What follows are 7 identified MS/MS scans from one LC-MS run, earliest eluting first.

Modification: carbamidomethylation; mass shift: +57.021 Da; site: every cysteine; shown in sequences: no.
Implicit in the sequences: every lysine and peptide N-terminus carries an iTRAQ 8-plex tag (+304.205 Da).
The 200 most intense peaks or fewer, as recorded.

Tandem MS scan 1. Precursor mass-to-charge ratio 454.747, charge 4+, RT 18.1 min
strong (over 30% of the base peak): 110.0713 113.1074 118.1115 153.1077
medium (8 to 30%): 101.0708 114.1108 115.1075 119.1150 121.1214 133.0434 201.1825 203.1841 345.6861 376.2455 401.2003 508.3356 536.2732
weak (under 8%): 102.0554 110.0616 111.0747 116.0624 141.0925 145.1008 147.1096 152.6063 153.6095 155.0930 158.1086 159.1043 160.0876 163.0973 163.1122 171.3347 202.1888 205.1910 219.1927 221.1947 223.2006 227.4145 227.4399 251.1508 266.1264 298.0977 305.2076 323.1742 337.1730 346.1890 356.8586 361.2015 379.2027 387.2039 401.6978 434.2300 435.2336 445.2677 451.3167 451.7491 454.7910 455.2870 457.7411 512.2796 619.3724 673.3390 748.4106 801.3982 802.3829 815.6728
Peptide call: ACHQLHQEGK - 99%
Backbone bonds with an ion: 7 of 9
Interpreted peaks: 101.0708 Q immonium | 102.0554 E immonium | 110.0713 H immonium | 111.0747 H immonium iso1 | 113.1074 reporter ion | 114.1108 reporter ion | 115.1075 reporter ion | 118.1115 reporter ion | 119.1150 reporter ion | 121.1214 reporter ion | 133.0434 C(cam) immonium | 251.1508 int LH | 337.1730 b(3)++ | 376.2455 b(1) | 401.2003 b(4)++ | 401.6978 b(4)++ iso1 | 451.3167 y(1) | 451.7491 y(5)++ | 457.7411 b(5)++ | 508.3356 y(2) | 536.2732 b(2) | 619.3724 y(3)-H2O | 673.3390 b(3) | 748.4106 y(4)-NH3 | 801.3982 b(4)

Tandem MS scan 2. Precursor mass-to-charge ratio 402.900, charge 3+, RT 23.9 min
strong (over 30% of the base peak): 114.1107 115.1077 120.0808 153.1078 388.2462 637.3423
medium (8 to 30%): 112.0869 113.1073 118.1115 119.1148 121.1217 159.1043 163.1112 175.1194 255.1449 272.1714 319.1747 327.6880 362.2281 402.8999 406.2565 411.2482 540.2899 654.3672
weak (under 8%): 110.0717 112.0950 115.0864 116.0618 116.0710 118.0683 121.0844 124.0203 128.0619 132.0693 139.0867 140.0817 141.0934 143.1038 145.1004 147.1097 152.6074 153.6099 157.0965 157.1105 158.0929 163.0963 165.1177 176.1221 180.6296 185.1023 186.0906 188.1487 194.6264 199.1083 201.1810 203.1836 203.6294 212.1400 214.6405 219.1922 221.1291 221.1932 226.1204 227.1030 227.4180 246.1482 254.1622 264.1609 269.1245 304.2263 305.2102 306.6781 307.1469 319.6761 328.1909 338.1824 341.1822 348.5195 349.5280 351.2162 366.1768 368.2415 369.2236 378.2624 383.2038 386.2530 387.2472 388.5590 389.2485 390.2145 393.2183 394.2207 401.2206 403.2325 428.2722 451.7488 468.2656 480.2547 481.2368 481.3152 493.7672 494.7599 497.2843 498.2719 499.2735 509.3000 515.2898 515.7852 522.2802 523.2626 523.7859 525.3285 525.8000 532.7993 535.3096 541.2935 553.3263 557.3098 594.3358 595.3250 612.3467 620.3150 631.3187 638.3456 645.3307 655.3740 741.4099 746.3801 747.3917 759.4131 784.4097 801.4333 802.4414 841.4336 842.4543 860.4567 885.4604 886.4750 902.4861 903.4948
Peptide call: TFPERPR - 99%
Backbone bonds with an ion: 6 of 6
Interpreted peaks: 112.0869 R-NH3 immonium | 113.1073 reporter ion | 114.1107 reporter ion | 115.1077 reporter ion | 118.1115 reporter ion | 119.1148 reporter ion | 121.1217 reporter ion | 158.0929 y(1)-NH3 | 175.1194 y(1) | 176.1221 y(1) iso1 | 214.6405 y(3)++ | 254.1622 y(2)-H2O | 255.1449 y(2)-NH3 | 272.1714 y(2) | 305.2102 cleaved tag | 319.1747 y(5)-NH3++ | 319.6761 y(5)-NH3++ iso1 | 327.6880 y(5)++ | 328.1909 y(5)++ iso1 | 378.2624 a(1) | 383.2038 int PER | 401.2206 y(6)++ | 402.8999 precursor+++ | 403.2325 precursor+++ iso1 | 406.2565 b(1) | 411.2482 y(3)-NH3 | 428.2722 y(3) | 468.2656 b(5)++ | 480.2547 int PERP | 525.3285 a(2) | 535.3096 b(2)-H2O | 540.2899 y(4)-NH3 | 541.2935 y(4)-NH3 iso1 | 553.3263 b(2) | 557.3098 y(4) | 637.3423 y(5)-NH3 | 638.3456 y(5)-NH3 iso1 | 654.3672 y(5) | 655.3740 y(5) iso1 | 784.4097 y(6)-NH3 | 801.4333 y(6) | 802.4414 y(6) iso1

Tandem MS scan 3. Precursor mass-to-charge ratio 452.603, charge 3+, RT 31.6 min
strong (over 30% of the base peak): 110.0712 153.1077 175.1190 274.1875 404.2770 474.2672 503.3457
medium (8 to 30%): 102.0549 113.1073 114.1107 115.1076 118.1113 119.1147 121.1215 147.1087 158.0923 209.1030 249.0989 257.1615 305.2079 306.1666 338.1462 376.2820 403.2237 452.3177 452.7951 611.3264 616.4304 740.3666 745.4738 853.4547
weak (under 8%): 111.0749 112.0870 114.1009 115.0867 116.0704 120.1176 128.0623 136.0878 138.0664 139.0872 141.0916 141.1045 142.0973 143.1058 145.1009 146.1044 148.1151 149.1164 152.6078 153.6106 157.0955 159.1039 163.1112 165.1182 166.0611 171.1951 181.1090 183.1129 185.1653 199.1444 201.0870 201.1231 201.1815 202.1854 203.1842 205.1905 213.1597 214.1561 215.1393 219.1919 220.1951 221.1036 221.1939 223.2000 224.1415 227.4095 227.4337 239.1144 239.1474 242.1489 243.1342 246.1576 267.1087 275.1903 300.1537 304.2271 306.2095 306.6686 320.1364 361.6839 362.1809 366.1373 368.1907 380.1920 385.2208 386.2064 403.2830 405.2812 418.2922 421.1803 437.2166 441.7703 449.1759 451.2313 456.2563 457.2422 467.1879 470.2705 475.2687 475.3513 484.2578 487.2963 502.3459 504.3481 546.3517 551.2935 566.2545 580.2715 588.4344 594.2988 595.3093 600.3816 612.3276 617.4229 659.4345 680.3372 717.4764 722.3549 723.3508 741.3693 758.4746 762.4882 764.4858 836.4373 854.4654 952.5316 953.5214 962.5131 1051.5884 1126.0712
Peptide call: VVLEHAEVR - 99%
Backbone bonds with an ion: 8 of 8
Interpreted peaks: 102.0549 E immonium | 110.0712 H immonium | 111.0749 H immonium iso1 | 112.0870 R-NH3 immonium | 113.1073 reporter ion | 114.1107 reporter ion | 115.1076 reporter ion | 118.1113 reporter ion | 119.1147 reporter ion | 120.1176 reporter ion | 121.1215 reporter ion | 158.0923 y(1)-NH3 | 175.1190 y(1) | 181.1090 int HA-CO | 185.1653 int VL-CO | 201.0870 int AE | 209.1030 int HA | 213.1597 int VL | 215.1393 int LE-CO | 239.1144 int EH-CO | 243.1342 int LE | 249.0989 int EH-H2O | 257.1615 y(2)-NH3 | 267.1087 int EH | 274.1875 y(2) | 275.1903 y(2) iso1 | 300.1537 int AEV | 306.1666 y(5)++ | 306.6686 y(5)++ iso1 | 320.1364 int EHA-H2O | 338.1462 int EHA | 361.6839 y(6)-H2O++ | 362.1809 int LEH-H2O | 376.2820 a(1) | 380.1920 int LEH | 385.2208 y(3)-H2O | 386.2064 y(3)-NH3 | 403.2237 y(3) | 404.2770 b(1) | 405.2812 b(1) iso1 | 437.2166 int HAEV | 441.7703 b(5)++ | 451.2313 int LEHA | 456.2563 y(4)-H2O | 457.2422 y(4)-NH3 | 467.1879 int EHAE | 474.2672 y(4) | 475.2687 y(4) iso1 | 475.3513 a(2) | 503.3457 b(2) | 504.3481 b(2) iso1 | 588.4344 a(3) | 594.2988 y(5)-NH3 | 611.3264 y(5) | 612.3276 y(5) iso1 | 616.4304 b(3) | 717.4764 a(4) | 722.3549 y(6)-H2O | 740.3666 y(6) | 741.3693 y(6) iso1 | 745.4738 b(4) | 853.4547 y(7) | 854.4654 y(7) iso1 | 952.5316 y(8)

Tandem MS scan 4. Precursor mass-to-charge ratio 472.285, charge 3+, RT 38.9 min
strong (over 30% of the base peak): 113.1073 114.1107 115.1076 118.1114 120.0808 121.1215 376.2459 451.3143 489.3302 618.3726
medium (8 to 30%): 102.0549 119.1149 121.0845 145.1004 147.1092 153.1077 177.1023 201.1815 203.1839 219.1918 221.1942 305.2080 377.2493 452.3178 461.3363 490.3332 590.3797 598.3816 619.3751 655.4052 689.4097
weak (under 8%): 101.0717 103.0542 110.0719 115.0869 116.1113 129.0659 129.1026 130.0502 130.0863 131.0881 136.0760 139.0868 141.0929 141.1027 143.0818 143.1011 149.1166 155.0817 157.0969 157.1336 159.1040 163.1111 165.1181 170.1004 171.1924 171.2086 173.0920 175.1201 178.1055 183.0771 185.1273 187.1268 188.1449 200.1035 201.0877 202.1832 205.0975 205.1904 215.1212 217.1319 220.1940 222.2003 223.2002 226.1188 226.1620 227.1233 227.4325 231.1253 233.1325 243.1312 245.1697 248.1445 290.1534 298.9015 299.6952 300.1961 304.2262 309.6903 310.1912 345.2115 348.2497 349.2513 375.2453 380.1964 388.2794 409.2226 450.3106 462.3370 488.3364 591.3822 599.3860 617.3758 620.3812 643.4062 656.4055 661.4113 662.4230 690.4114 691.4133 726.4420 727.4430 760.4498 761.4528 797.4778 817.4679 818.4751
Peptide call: ALEAAGFK - 99%
Backbone bonds with an ion: 7 of 7
Interpreted peaks: 101.0717 int AG-CO | 102.0549 E immonium | 113.1073 reporter ion | 114.1107 reporter ion | 115.0869 int AA-CO | 115.1076 reporter ion | 116.1113 reporter ion | 118.1114 reporter ion | 119.1149 reporter ion | 121.1215 reporter ion | 129.0659 int AG | 143.0818 int AA | 173.0920 int EA-CO | 177.1023 int GF-CO | 178.1055 int GF-CO iso1 | 183.0771 int EA-H2O | 200.1035 int AAG | 201.0877 int EA | 205.0975 int GF | 226.1620 y(1)++ | 243.1312 int LE | 299.6952 y(2)++ | 300.1961 y(2)++ iso1 | 348.2497 a(1) | 349.2513 a(1) iso1 | 376.2459 b(1) | 377.2493 b(1) iso1 | 451.3143 y(1) | 452.3178 y(1) iso1 | 461.3363 a(2) | 462.3370 a(2) iso1 | 489.3302 b(2) | 490.3332 b(2) iso1 | 590.3797 a(3) | 591.3822 a(3) iso1 | 598.3816 y(2) | 599.3860 y(2) iso1 | 618.3726 b(3) | 619.3751 b(3) iso1 | 620.3812 b(3) iso2 | 655.4052 y(3) | 656.4055 y(3) iso1 | 661.4113 a(4) | 689.4097 b(4) | 690.4114 b(4) iso1 | 691.4133 b(4) iso2 | 726.4420 y(4) | 727.4430 y(4) iso1 | 760.4498 b(5) | 761.4528 b(5) iso1 | 797.4778 y(5) | 817.4679 b(6) | 818.4751 b(6) iso1

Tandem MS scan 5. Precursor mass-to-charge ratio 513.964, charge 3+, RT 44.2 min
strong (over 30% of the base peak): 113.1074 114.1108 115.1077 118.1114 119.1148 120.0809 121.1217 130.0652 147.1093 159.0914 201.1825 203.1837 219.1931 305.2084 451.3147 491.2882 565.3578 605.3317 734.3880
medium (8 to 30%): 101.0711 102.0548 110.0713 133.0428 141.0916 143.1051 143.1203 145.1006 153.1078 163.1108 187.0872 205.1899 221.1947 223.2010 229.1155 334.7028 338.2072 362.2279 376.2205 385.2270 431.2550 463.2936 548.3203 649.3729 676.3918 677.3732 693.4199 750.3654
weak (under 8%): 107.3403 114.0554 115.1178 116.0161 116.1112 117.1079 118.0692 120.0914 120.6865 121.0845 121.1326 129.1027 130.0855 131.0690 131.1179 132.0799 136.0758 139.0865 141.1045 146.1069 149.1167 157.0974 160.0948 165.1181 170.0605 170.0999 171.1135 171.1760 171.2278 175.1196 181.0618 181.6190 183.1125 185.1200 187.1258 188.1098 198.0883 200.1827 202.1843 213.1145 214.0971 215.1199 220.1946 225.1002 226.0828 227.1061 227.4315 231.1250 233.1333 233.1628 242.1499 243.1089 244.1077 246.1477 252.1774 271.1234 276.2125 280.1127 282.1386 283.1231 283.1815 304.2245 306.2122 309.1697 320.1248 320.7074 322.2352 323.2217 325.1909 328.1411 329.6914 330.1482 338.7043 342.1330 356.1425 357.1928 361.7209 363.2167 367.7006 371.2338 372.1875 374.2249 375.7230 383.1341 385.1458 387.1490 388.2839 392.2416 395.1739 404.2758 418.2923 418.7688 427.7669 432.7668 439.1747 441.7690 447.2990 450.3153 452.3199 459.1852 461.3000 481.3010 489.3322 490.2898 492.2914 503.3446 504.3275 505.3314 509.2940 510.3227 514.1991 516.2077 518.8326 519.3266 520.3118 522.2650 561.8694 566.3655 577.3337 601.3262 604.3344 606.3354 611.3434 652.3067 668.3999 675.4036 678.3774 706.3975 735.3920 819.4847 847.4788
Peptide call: WWGLQNK - 98%
Backbone bonds with an ion: 6 of 6
Interpreted peaks: 101.0711 Q immonium | 113.1074 reporter ion | 114.1108 reporter ion | 115.1077 reporter ion | 115.1178 reporter ion | 116.1112 reporter ion | 117.1079 reporter ion | 118.1114 reporter ion | 119.1148 reporter ion | 121.1217 reporter ion | 159.0914 W immonium | 160.0948 W immonium iso1 | 283.1815 y(2)++ | 305.2084 cleaved tag | 306.2122 cleaved tag iso1 | 357.1928 int WGL | 451.3147 y(1) | 452.3199 y(1) iso1 | 463.2936 a(1) | 491.2882 b(1) | 492.2914 b(1) iso1 | 565.3578 y(2) | 566.3655 y(2) iso1 | 649.3729 a(2) | 675.4036 y(3)-H2O | 676.3918 y(3)-NH3 | 677.3732 b(2) | 678.3774 b(2) iso1 | 693.4199 y(3) | 706.3975 a(3) | 734.3880 b(3) | 735.3920 b(3) iso1 | 847.4788 b(4)

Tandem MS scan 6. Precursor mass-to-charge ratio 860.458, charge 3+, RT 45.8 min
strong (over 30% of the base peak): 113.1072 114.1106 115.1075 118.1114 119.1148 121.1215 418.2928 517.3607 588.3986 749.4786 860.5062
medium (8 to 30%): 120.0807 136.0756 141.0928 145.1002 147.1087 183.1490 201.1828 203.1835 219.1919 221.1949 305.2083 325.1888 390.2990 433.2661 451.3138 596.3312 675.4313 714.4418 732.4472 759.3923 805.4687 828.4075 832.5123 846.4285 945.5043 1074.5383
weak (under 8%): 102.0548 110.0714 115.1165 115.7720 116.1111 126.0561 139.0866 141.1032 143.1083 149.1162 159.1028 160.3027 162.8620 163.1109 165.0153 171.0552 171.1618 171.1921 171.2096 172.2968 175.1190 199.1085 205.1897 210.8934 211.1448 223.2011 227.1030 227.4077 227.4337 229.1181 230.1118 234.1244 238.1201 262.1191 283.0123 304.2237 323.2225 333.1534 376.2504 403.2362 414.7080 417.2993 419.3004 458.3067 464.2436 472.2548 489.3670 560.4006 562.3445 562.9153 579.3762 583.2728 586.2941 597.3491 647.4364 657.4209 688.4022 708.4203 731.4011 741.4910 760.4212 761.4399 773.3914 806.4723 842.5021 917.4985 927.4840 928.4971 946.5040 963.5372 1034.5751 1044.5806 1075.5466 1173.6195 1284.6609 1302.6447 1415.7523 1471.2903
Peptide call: QYYSVEPLNFAGTPEQK - 99%
Backbone bonds with an ion: 13 of 16
Interpreted peaks: 102.0548 E immonium | 113.1072 reporter ion | 114.1106 reporter ion | 115.1075 reporter ion | 115.1165 reporter ion | 116.1111 reporter ion | 118.1114 reporter ion | 119.1148 reporter ion | 121.1215 reporter ion | 136.0756 Y immonium | 230.1118 int AGT | 333.1534 int NFA | 403.2362 y(4)++ | 433.2661 b(1) | 451.3138 y(1) | 472.2548 int PLNF | 562.3445 y(2)-NH3 | 579.3762 y(2) | 596.3312 b(2) | 708.4203 y(3) | 731.4011 a(3) | 759.3923 b(3) | 805.4687 y(4) | 806.4723 y(4) iso1 | 828.4075 b(4)-H2O | 846.4285 b(4) | 917.4985 a(5) | 927.4840 b(5)-H2O | 945.5043 b(5) | 946.5040 b(5) iso1 | 963.5372 y(6) | 1034.5751 y(7) | 1074.5383 b(6) | 1075.5466 b(6) iso1 | 1284.6609 b(8)

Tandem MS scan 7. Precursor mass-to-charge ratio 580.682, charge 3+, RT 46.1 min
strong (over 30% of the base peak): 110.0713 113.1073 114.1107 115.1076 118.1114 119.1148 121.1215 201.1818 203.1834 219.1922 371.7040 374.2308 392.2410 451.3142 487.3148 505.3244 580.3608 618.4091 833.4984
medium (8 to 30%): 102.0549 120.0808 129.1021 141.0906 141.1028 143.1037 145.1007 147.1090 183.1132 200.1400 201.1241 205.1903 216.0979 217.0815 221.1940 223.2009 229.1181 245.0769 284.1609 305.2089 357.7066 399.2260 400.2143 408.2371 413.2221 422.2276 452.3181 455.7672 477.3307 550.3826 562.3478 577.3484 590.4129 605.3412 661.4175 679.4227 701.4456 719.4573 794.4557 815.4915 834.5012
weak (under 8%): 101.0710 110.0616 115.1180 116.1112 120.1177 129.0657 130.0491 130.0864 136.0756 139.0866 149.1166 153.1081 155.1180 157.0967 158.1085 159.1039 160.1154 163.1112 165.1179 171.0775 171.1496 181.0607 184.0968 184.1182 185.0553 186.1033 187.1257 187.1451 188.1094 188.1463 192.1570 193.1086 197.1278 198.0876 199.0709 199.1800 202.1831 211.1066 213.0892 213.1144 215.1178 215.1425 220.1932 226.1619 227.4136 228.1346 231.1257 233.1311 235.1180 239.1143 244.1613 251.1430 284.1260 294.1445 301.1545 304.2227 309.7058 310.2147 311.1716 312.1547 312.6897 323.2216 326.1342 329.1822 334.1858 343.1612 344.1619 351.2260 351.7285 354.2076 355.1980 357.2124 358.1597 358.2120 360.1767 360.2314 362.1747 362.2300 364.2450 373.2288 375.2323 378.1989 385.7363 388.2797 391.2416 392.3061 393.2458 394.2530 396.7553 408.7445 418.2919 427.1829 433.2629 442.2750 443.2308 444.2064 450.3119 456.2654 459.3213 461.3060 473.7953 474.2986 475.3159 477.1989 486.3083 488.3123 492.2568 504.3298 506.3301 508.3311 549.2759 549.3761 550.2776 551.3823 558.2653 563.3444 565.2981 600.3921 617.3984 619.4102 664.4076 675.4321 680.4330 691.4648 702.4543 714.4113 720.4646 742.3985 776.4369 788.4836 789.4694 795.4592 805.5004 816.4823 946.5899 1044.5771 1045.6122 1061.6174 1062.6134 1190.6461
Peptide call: SLLTNLDEVK - 99%
Backbone bonds with an ion: 9 of 9
Interpreted peaks: 102.0549 E immonium | 113.1073 reporter ion | 114.1107 reporter ion | 115.1076 reporter ion | 115.1180 reporter ion | 116.1112 reporter ion | 118.1114 reporter ion | 119.1148 reporter ion | 120.1177 reporter ion | 121.1215 reporter ion | 226.1619 y(1)++ | 305.2089 cleaved tag | 311.1716 int LTN-H2O | 329.1822 int LTN | 343.1612 int NLD | 344.1619 int NLD iso1 | 358.1597 int LDE | 364.2450 a(1) | 392.2410 b(1) | 393.2458 b(1) iso1 | 444.2064 int TNLD | 451.3142 y(1) | 452.3181 y(1) iso1 | 477.3307 a(2) | 487.3148 b(2)-H2O | 505.3244 b(2) | 506.3301 b(2) iso1 | 550.3826 y(2) | 551.3823 y(2) iso1 | 590.4129 a(3) | 600.3921 b(3)-H2O | 618.4091 b(3) | 619.4102 b(3) iso1 | 661.4175 y(3)-H2O | 679.4227 y(3) | 691.4648 a(4) | 701.4456 b(4)-H2O | 702.4543 b(4)-H2O iso1 | 719.4573 b(4) | 720.4646 b(4) iso1 | 776.4369 y(4)-H2O | 794.4557 y(4) | 795.4592 y(4) iso1 | 805.5004 a(5) | 815.4915 b(5)-H2O | 816.4823 b(5)-NH3 | 833.4984 b(5) | 834.5012 b(5) iso1 | 946.5899 b(6) | 1044.5771 b(7)-NH3 | 1061.6174 b(7) | 1062.6134 b(7) iso1 | 1190.6461 b(8)

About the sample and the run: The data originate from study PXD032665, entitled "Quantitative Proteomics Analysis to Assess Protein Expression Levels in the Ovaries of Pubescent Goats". Species sampled: Capra hircus. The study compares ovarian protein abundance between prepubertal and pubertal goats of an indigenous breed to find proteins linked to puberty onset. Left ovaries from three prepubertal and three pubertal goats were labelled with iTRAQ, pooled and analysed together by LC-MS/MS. Sample details: strain: Anhui white goat; material: ovary; itraq mix: prepubertal and pubertal ovaries. Digestion enzyme: trypsin. These spectra were measured on Q Exactive HF.